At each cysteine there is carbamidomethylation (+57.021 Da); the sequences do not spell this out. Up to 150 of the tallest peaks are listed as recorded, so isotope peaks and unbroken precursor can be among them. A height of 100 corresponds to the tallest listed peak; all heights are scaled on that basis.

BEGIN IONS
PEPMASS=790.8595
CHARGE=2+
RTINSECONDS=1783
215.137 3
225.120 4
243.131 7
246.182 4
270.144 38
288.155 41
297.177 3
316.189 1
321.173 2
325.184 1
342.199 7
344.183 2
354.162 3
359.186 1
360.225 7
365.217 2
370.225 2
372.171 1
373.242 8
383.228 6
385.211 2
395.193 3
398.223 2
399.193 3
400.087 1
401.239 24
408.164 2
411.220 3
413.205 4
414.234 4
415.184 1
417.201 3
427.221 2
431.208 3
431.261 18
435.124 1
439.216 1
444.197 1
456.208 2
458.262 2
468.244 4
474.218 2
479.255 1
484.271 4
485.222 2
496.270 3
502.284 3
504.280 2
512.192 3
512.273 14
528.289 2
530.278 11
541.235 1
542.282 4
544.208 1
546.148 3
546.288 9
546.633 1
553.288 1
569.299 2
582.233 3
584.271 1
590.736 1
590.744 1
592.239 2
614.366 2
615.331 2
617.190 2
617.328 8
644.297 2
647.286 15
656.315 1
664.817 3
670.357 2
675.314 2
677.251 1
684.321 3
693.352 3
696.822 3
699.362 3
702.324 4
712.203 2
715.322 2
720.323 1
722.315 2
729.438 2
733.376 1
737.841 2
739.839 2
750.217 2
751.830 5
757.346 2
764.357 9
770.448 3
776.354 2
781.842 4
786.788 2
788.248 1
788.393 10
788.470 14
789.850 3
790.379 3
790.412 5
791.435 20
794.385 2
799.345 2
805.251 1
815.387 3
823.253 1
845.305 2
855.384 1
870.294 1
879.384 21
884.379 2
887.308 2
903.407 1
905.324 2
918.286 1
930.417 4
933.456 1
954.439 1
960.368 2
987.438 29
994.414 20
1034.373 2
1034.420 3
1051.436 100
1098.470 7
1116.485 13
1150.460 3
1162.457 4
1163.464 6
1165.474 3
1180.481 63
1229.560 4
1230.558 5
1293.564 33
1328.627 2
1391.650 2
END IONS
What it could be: {"TSVLEGDDM[+15.9949]ADANVK": "99%"}
Formula: C63H105N17O28S
Monoisotopic mass: 1579.7036 Da
Precursor error: +0.6 ppm
Share of listed intensity explained: 69%
Cleavages seen: 12 of 14
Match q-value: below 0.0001
Taxon: Arabidopsis thaliana
Stretches of unproven order: T1-S2, V14-K15
Marked peaks: 1051.44 -> y10, 1180.48 -> y11, 288.16 -> b3, 270.14 -> b3-H2O, 1293.56 -> y12, 987.44 -> y10-CH4SO, 401.24 -> b4, 879.38 -> y8, 994.41 -> y9, 431.26 -> y4, 647.29 -> y12 2+, 512.27 -> b5-H2O, 1116.49 -> y11-CH4SO, 530.28 -> b5, 764.36 -> y7, 546.29 -> y5, 617.33 -> y6, 373.24 -> a4, 360.23 -> y3, 383.23 -> b4-H2O, 1163.46 -> y11-NH3, 1230.56 -> y12-CH4SO isotope, 1229.56 -> y12-CH4SO, 930.42 -> y9-CH4SO, 246.18 -> y2, 781.84 -> precursor-H2O 2+, 1162.46 -> y11-H2O, 414.23 -> y4-NH3, 702.32 -> b7, 815.39 -> y8-CH4SO, 664.82 -> y13-CH4SO 2+, 696.82 -> y13 2+, 582.23 -> y11-NH3 2+, 502.28 -> a5, 1150.46 -> b11, 1034.42 -> y10-NH3, 684.32 -> b7-H2O, 799.35 -> b8-H2O, 569.30 -> b6-H2O, 1328.63 -> y13-CH4SO, 415.18 -> internal LEGD, 590.74 -> y11 2+

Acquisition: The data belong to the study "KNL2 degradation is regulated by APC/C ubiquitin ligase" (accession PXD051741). The sample originates from Arabidopsis thaliana. Sample details: extract: IgG bead affinity purification, in-gel tryptic digest. Enzyme: trypsin. Analysis was carried out on maXis.